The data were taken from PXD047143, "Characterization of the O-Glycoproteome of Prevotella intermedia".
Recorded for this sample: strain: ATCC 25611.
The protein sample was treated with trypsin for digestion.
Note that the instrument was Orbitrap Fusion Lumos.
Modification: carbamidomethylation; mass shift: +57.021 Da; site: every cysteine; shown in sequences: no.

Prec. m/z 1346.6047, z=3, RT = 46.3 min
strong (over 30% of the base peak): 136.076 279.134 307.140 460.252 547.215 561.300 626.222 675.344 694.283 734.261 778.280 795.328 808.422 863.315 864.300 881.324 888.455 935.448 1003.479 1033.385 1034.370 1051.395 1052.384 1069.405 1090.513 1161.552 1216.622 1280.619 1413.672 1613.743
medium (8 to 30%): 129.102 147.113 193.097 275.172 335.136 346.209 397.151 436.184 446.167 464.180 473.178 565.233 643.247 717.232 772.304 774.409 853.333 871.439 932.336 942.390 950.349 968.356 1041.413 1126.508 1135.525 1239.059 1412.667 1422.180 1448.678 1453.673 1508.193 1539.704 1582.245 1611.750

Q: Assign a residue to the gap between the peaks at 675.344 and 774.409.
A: A difference of 99.065 is observed; it matches valine (V), residue mass 99.068.

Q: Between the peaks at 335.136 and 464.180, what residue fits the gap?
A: For a gap of 129.044, the match is glutamate (E), with residue mass 129.043.

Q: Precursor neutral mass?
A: It is 4036.792 Da, since (m/z − 1.00728) × 3 gives that value.

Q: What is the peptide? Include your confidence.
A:
* GGGYETFTFGDGLM(ox)LSHYAYDKYTWASN(deam)NVNTNAQK (prob. 0.90)

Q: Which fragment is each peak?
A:
y1-H2O 129.102
Imm-Y 136.076
y1 147.113
y2 275.172
a4 307.140
b4 335.136
y3 346.209
a5 436.184
b5-H2O 446.167
y4 460.252
b5 464.180
b6-H2O 547.215
y5 561.300
y6 675.344
b7-H2O 694.283
y7 774.409
b8-H2O 795.328
y8 888.455
y9 1003.479
y10 1090.513
y19++ 1126.508
y11 1161.552
y13 1448.678
y25++ 1453.673
y27++ 1539.704
y14 1611.750

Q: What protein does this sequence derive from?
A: Peptidase M6 (CUB97_03000, A0A2M8M7Z6), residues 439 to 474 (not unique: other genes encoding it, 9).